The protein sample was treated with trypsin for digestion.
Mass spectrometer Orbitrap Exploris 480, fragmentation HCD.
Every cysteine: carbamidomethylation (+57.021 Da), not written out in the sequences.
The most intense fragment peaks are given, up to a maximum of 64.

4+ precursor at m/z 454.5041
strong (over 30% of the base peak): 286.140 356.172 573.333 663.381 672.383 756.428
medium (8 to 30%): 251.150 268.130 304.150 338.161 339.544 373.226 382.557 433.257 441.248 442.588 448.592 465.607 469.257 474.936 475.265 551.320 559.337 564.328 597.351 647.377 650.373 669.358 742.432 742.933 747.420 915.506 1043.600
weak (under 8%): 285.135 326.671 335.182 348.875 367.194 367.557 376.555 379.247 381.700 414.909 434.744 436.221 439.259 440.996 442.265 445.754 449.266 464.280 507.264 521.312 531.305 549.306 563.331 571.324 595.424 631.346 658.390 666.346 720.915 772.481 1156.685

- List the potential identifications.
  1) AFHLKPRPPTPTPAPTS (very high, 99%)

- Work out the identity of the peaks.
  304.150 (y3), 356.172 (b3), 469.257 (b4), 597.351 (b5), 348.875 (b9^3+), 573.333 (b10^2+), 382.557 (b10^3+), 414.909 (b11^3+), 672.383 (b12^2+), 448.592 (b12^3+), 720.915 (b13^2+), 756.428 (b14^2+), 286.140 (y3-H2O), 338.161 (b3-H2O), 564.328 (b10-H2O^2+), 663.381 (b12-H2O^2+), 747.420 (b14-H2O^2+), 251.150 (internal-HL), 285.135 (internal-FH), 379.247 (internal-HLK)

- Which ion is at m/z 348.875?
  You are looking at b9^3+ at m/z 348.875, which corresponds to the first 9 residues (AFHLKPRPP), charge 3+.

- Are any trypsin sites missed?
  None.

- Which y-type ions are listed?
  y3.

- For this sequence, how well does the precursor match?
  theoretical_mz=454.5033; error=+1.9 ppm.